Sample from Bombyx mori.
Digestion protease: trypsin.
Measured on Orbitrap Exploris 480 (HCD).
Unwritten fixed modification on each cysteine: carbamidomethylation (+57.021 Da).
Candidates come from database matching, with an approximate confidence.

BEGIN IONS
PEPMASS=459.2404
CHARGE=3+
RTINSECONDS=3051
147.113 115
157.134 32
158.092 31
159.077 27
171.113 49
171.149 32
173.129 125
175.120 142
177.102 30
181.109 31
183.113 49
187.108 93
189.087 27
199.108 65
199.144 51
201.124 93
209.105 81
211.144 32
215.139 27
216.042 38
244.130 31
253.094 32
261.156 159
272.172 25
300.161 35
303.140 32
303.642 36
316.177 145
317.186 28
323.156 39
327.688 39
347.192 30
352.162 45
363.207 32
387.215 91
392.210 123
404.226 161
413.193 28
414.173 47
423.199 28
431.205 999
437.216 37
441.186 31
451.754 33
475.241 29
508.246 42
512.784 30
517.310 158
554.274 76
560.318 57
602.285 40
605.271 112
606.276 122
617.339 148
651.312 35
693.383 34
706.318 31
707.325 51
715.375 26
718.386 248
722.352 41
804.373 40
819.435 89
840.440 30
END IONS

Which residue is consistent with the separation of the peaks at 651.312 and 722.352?
Subtraction gives 71.040, which matches the residue mass of alanine (A) (71.037).

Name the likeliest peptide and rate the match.
DVHALDAHLSAAR, probability 99%

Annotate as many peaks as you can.
  175.12 y1
  404.23 y4
  517.31 y5
  327.69 y6++
  363.21 y7++
  840.44 y8
  512.78 y10++
  352.16 b3
  423.20 b4
  651.31 b6
  722.35 b7
  158.09 y1-NH3
  187.11 a2

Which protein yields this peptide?
UBR-type domain-containing protein (A0A8R2M1Z7), residues 3296 to 3308; number of other genes with the same peptide: 4.